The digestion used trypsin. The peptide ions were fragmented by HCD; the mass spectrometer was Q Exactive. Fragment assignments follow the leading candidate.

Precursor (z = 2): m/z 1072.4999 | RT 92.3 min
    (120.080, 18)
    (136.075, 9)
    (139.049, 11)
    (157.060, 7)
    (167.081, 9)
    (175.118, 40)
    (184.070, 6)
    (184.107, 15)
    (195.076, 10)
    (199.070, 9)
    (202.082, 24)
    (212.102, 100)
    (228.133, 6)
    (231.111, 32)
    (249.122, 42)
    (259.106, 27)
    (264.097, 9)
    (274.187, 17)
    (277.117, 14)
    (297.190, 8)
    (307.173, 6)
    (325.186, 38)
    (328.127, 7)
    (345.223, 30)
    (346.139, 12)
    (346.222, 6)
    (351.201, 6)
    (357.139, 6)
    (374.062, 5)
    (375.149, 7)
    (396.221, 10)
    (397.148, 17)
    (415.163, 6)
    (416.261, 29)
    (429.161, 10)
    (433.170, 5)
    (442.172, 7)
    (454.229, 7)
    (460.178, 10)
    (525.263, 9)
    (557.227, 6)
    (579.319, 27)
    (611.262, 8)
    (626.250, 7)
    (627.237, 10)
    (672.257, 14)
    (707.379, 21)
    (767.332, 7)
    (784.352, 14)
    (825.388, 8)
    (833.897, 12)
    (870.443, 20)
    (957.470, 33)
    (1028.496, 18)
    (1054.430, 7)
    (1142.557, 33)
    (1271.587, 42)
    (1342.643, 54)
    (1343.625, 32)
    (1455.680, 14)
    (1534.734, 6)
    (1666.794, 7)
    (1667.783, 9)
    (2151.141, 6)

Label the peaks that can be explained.
175.118: y1 | 274.187: y2 | 345.223: y3 | 416.261: y4 | 579.319: y5 | 707.379: y6 | 870.443: y7 | 957.470: y8 | 1028.496: y9 | 1142.557: y10 | 1271.587: y11 | 1342.643: y12 | 1666.794: y15 | 833.897: y15 2+ | 277.117: b2 | 825.388: y15-NH3 2+ | 259.106: b2-H2O | 346.139: b3-H2O | 460.178: b4-H2O | 557.227: b5-H2O | 672.257: b6-NH3 | 784.352: b7-H2O | 249.122: a2 | 184.070: int(SN-H2O) | 184.107: int(NP-CO) | 202.082: int(SN) | 212.102: int(NP) | 228.133: int(NL) | 325.186: int(PNL) | 396.221: int(PNLA) | 525.263: int(PNLAE) | 120.080: imm F | 136.075: imm Y | 1667.783: y15 isotope

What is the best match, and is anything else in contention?
EFSNPNLAENASYQYAAVR
Certainty: 99%

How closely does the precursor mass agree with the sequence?
The theoretical value, m/z 1072.5058, yields a relative error of -5.5 ppm.

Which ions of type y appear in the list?
y1, y2, y3, y4, y5, y6, y7, y8, y9, y10, y11, y12 and y15.

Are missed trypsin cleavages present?
No.